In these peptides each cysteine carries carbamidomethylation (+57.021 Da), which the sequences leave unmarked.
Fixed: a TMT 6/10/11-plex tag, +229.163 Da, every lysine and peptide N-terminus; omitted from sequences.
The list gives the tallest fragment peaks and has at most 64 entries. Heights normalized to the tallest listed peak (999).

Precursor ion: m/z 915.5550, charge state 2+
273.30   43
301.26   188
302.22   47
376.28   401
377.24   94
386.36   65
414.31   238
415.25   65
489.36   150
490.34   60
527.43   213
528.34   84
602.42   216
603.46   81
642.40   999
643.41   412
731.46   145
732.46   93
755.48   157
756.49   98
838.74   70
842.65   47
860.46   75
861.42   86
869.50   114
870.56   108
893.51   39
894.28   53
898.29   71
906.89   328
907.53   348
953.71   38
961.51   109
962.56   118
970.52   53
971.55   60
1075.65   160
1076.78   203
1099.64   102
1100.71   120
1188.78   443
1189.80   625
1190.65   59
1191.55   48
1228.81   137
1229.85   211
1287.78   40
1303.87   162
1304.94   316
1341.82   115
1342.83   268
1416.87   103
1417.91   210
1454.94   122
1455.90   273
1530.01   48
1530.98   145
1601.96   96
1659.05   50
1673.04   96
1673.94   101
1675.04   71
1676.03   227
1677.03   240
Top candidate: ALLDLNTEELIK 0.99
Error: +2.1 ppm; Intensity explained: 60%; Cleavages seen: 11 of 11; From protein: 40S ribosomal protein S15-3 (PAPYR_5395, A0ABQ8UHZ8); Peptide ends: one end was not made by the enzyme
Ion assignments:
  273.30 a1
  301.26 b1
  376.28 y1
  377.24 y1 M+1
  386.36 a2
  414.31 b2
  415.25 b2 M+1
  489.36 y2
  490.34 y2 M+1
  527.43 b3
  528.34 b3 M+1
  602.42 y3
  603.46 y3 M+1
  642.40 b4
  643.41 b4 M+1
  731.46 y4
  755.48 b5
  756.49 b5 M+1
  842.65 y5-H2O
  860.46 y5
  869.50 b6
  906.89 prec-H2O²⁺
  907.53 prec-NH3²⁺
  961.51 y6
  970.52 b7
  1075.65 y7
  1099.64 b8
  1188.78 y8
  1228.81 b9
  1303.87 y9
  1341.82 b10
  1416.87 y10
  1454.94 b11
  1530.01 y11

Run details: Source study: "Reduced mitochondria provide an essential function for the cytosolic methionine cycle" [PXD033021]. The sample is from Paratrimastix pyriformis. Protein digestion was performed with trypsin. Acquired on Orbitrap Fusion with CID. MS2 resolution: low (0.5 m/z tolerance).